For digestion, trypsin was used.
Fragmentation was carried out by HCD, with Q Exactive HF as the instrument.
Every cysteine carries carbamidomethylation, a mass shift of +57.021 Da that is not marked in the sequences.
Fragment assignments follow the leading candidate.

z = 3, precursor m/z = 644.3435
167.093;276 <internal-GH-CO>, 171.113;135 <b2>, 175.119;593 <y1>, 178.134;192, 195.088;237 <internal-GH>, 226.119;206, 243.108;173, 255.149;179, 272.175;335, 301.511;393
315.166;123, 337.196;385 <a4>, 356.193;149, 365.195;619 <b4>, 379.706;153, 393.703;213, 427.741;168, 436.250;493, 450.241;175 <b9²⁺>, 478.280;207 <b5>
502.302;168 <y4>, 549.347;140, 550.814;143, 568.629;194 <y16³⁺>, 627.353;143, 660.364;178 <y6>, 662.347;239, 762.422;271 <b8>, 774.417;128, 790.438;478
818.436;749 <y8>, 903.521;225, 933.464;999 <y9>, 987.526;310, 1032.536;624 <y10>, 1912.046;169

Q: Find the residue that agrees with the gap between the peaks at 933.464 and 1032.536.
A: The distance between the peaks is 99.072, which fits the residue mass of valine (V), 99.068.

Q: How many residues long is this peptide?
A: Number of residues: 19.

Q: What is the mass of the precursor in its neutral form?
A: 1930.009 Da. Working: subtract the proton mass 1.00728 from the m/z, then multiply by 3.

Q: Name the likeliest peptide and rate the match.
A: LGGHIVQGHVDGTGTVVER
Match confidence: 0.99
Probably mixed in: ATAAAIKSDLTAR, 2+, precursor 644.87. Ions: 315.166 -> b4, 662.347 -> y6, 790.438 -> y7, 903.521 -> y8